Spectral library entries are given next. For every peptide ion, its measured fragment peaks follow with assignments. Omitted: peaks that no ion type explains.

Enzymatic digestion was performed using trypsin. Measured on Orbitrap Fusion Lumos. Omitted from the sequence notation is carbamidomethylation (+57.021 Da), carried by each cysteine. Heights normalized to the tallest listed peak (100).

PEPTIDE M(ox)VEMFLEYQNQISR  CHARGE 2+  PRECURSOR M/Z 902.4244
<pre>
• 101.07 → 5 "imm(Q)"
• 120.08 → 8 "imm(F)"
• 136.08 → 7 "imm(Y)"
• 175.12 → 17 "y(1)"
• 183.11 → 11 "b(2)-CH4SO"
• 219.12 → 81 "a(2)"
• 233.09 → 5 "int. EM-CO"
• 243.11 → 6 "int. QN"
• 243.13 → 5 "int. LE"
• 247.11 → 68 "b(2)"
• 261.09 → 9 "int. EM"
• 262.15 → 18 "y(2)"
• 292.13 → 5 "int. YQ"
• 312.15 → 28 "b(3)-CH4SO"
• 358.14 → 5 "b(3)-H2O"
• 375.23 → 14 "y(3)"
• 376.15 → 100 "b(3)"
• 390.20 → 4 "int. FLE"
• 443.20 → 11 "b(4)-CH4SO"
• 503.30 → 7 "y(4)"
• 507.19 → 15 "b(4)"
• 534.23 → 5 "int. YQNQ"
• 600.31 → 5 "y(5)-NH3"
• 617.34 → 17 "y(5)"
• 654.26 → 6 "b(5)"
• 728.37 → 7 "y(6)-NH3"
• 745.39 → 32 "y(6)"
• 908.45 → 66 "y(7)"
• 1019.48 → 17 "y(8)-H2O"
• 1037.50 → 89 "y(8)"
• 1133.55 → 5 "y(9)-NH3"
• 1150.58 → 100 "y(9)"
• 1297.65 → 77 "y(10)"
• 1428.69 → 45 "y(11)"
• 1539.73 → 7 "y(12)-H2O"
• 1557.74 → 31 "y(12)"
</pre>
Probability: 0.99

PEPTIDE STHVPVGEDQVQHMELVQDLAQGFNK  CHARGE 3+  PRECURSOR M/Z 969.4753
<pre>
• 101.07 → 3 "imm(Q)"
• 110.07 → 27 "imm(H)"
• 120.08 → 3 "imm(F)"
• 129.10 → 7 "y(1)-H2O"
• 147.11 → 3 "y(1)"
• 169.13 → 5 "int. VP-CO"
• 197.13 → 3 "int. VP"
• 209.14 → 12 "int. HV-CO"
• 237.13 → 10 "int. HV"
• 244.09 → 4 "int. DQ"
• 244.13 → 3 "y(2)-NH3"
• 261.16 → 11 "y(2)"
• 308.13 → 25 "b(3)-H2O"
• 326.15 → 100 "b(3)"
• 383.19 → 4 "int. PVGE"
• 397.22 → 14 "a(4)"
• 408.22 → 5 "y(3)"
• 425.21 → 32 "b(4)"
• 465.24 → 18 "y(4)"
• 498.22 → 7 "int. PVGED"
• 576.28 → 7 "y(5)-NH3"
• 593.30 → 9 "y(5)"
• 664.34 → 10 "y(6)"
• 738.36 → 4 "y(13)-NH3++"
• 777.43 → 9 "y(7)"
• 892.45 → 6 "y(8)"
• 963.46 → 2 "p-H2O+++"
• 1003.49 → 6 "y(9)-NH3"
• 1020.51 → 5 "y(9)"
• 1119.59 → 6 "y(10)"
• 1232.67 → 3 "y(11)"
• 1492.73 → 6 "y(13)"
• 1629.80 → 8 "y(14)"
• 2465.19 → 7 "y(22)-NH3"
• 2482.19 → 24 "y(22)"
</pre>
Probability: 0.99

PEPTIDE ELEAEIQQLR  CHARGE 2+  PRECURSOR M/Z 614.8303
<pre>
• 102.05 → 21 "a(1)"
• 158.09 → 2 "y(1)-NH3"
• 173.09 → 5 "int. EA-CO"
• 175.12 → 17 "y(1)"
• 183.08 → 6 "int. EA-H2O"
• 201.09 → 23 "int. EA"
• 215.14 → 76 "a(2)"
• 225.12 → 27 "b(2)-H2O"
• 242.15 → 3 "int. IQ"
• 243.13 → 23 "b(2)"
• 257.12 → 2 "int. QQ"
• 271.18 → 2 "y(2)-NH3"
• 288.20 → 13 "y(2)"
• 312.12 → 7 "int. EAE-H2O"
• 314.17 → 3 "int. LEA"
• 330.13 → 6 "int. EAE"
• 354.17 → 35 "b(3)-H2O"
• 370.21 → 3 "int. IQQ"
• 372.18 → 9 "b(3)"
• 399.24 → 5 "y(3)-NH3"
• 415.22 → 1 "a(4)"
• 416.26 → 25 "y(3)"
• 425.20 → 16 "b(4)-H2O"
• 443.21 → 5 "b(4)"
• 499.25 → 1 "int. EIQQ"
• 527.30 → 11 "y(4)-NH3"
• 544.32 → 66 "y(4)"
• 554.24 → 7 "b(5)-H2O"
• 572.25 → 3 "b(5)"
• 640.38 → 4 "y(5)-NH3"
• 657.40 → 81 "y(5)"
• 768.44 → 5 "y(6)-H2O"
• 786.45 → 73 "y(6)"
• 839.47 → 2 "y(7)-H2O"
• 857.48 → 100 "y(7)"
• 968.51 → 15 "y(8)-H2O"
• 986.52 → 89 "y(8)"
• 1099.60 → 1 "y(9)"
</pre>
Probability: 0.99